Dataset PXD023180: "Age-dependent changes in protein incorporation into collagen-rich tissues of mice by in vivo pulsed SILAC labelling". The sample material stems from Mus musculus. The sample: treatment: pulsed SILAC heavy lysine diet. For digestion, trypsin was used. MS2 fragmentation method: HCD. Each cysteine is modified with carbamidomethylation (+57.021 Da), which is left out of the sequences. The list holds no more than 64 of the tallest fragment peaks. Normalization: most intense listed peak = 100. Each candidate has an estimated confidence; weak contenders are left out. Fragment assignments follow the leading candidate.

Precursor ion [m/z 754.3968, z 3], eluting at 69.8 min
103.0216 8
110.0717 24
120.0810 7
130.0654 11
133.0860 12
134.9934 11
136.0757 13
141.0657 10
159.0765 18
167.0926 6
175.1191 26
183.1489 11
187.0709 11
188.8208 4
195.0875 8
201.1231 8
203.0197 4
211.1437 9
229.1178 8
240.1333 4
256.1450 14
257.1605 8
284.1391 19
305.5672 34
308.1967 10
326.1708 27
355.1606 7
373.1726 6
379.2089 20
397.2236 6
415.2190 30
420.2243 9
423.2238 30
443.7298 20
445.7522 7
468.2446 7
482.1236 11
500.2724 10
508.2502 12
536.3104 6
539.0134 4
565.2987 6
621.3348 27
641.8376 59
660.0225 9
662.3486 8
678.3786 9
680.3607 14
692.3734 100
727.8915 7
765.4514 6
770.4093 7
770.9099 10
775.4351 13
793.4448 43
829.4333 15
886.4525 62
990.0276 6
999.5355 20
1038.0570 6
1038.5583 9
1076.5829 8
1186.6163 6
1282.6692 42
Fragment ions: H immonium at 110.0717, F immonium at 120.0810, a2+ at 159.0765, internal GH-CO at 167.0926, y1+ at 175.1191, internal PL-CO at 183.1489, b2+ at 187.0709, internal GH at 195.0875, internal SI at 201.1231, internal PL at 211.1437, internal LD at 229.1178, internal PW-CO at 256.1450, internal PW at 284.1391, internal PPL at 308.1967, internal PLD at 326.1708, internal DLGS at 373.1726, y3+ at 379.2089, internal IPW at 397.2236, y7++ at 415.2190, internal PPLD at 423.2238, y8++ at 443.7298, y9++ at 500.2724, y4+ at 508.2502, internal PPLDL at 536.3104, y5+ at 621.3348, y11++ at 641.8376, y18+++ at 660.0225, internal PWLGHA at 662.3486, y6+ at 692.3734, y14++ at 770.4093, y14++ iso1 at 770.9099, y7+ at 829.4333, y8+ at 886.4525, y9+ at 999.5355, y19++ at 1038.0570, y19++ iso1 at 1038.5583, y11+ at 1282.6692
Likeliest peptide: GEPPLDLGSIPWLGHALEFGR - 99%
Mods: none
Chemical formula: C105H157N27O29
Calculated monoisotopic mass: 2260.1641 Da
Error: +2.0 ppm
Share of listed intensity explained: 72%
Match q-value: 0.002
Protein's organism: Mus musculus